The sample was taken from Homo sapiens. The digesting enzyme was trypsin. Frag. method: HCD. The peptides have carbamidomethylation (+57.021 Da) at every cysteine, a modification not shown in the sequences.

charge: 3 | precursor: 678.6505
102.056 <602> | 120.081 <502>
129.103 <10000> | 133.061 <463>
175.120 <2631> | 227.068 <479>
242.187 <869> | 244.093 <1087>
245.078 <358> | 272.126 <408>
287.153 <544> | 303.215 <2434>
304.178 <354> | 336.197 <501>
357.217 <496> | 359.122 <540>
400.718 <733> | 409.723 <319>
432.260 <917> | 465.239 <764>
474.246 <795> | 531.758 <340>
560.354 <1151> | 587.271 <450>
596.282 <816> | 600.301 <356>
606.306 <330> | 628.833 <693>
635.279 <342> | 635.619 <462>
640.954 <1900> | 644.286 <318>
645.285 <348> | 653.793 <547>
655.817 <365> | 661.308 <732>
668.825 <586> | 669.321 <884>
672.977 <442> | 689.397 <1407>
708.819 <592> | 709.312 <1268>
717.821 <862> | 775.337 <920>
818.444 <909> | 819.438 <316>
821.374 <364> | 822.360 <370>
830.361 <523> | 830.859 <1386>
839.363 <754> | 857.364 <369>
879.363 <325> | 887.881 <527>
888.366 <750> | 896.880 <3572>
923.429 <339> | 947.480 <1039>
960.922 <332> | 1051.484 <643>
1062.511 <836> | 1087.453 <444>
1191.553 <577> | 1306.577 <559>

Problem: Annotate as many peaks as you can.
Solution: 175.120 (y1), 303.215 (y2), 432.260 (y3), 560.354 (y4), 689.397 (y5), 818.444 (y6), 409.723 (y6++), 947.480 (y7), 474.246 (y7++), 1062.511 (y8), 531.758 (y8++), 1191.553 (y9), 596.282 (y9++), 1306.577 (y10), 653.793 (y10++), 717.821 (y11++), 775.337 (y12++), 839.363 (y13++), 896.880 (y14++), 960.922 (y15++), 640.954 (y15+++), 242.187 (b2), 357.217 (b3), 600.301 (b5), 1087.453 (b9), 336.197 (y5-H2O++), 400.718 (y6-H2O++), 465.239 (y7-H2O++), 587.271 (y9-H2O++), 645.285 (y10-NH3++), 708.819 (y11-H2O++), 709.312 (y11-NH3++), 830.361 (y13-H2O++), 830.859 (y13-NH3++), 887.881 (y14-H2O++), 888.366 (y14-NH3++), 857.364 (b14-H2O++), 672.977 (prec-NH3+++), 227.068 (internal-DE-H2O), 244.093 (internal-DQ), 245.078 (internal-DE), 359.122 (internal-DQD), 102.056 (Imm-E)

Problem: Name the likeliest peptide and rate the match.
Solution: LKDQDQDEDEEEKEKR
Reliability: high, 99%